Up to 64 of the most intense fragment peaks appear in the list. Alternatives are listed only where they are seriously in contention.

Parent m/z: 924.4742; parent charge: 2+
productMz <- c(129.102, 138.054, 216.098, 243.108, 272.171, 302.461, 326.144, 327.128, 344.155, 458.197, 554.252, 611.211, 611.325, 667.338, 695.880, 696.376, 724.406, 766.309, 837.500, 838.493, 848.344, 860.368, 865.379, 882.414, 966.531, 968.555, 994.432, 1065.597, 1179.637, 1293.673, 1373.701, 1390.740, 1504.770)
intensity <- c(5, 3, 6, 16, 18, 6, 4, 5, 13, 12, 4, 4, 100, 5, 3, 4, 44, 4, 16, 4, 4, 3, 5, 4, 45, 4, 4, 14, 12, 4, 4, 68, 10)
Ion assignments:
| m/z | ion |
|---|---|
| 272.171 | y2 |
| 611.325 | y5 |
| 724.406 | y6 |
| 837.500 | y7 |
| 966.531 | y8 |
| 1065.597 | y9 |
| 1179.637 | y10 |
| 1293.673 | y11 |
| 1390.740 | y12 |
| 695.880 | y12++ |
| 1504.770 | y13 |
| 216.098 | b2 |
| 344.155 | b3 |
| 458.197 | b4 |
| 882.414 | b8 |
| 1373.701 | y12-NH3 |
| 326.144 | b3-H2O |
| 327.128 | b3-NH3 |
| 766.309 | b7-NH3 |
| 865.379 | b8-NH3 |
| 994.432 | b9-NH3 |
| 243.108 | int NQ |
| 554.252 | int PNNVE |
| 667.338 | int PNNVEI |
| 696.376 | y12++ isotope |
Best candidate: TNQNPNNVEILPNQPR
Probability: 99%
Modified residues: none | Chemical formula: C77H126N26O27 | Calculated mass: 1846.9286 Da | Explained intensity: 93% | Bond coverage: 11 of 15 | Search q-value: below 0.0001 | From protein: Hsp70 binding protein (100122338, A0A7M7IUG2) | Residues: 45-60 | Organism: Nasonia vitripennis | Neutral mass: 1846.934 Da

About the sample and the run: Taxon: Nasonia vitripennis. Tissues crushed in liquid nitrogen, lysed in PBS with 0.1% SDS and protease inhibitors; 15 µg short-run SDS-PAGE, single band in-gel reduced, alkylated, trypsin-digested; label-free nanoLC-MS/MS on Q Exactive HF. The proteins had been digested by trypsin. Spectrometer: Q Exactive HF.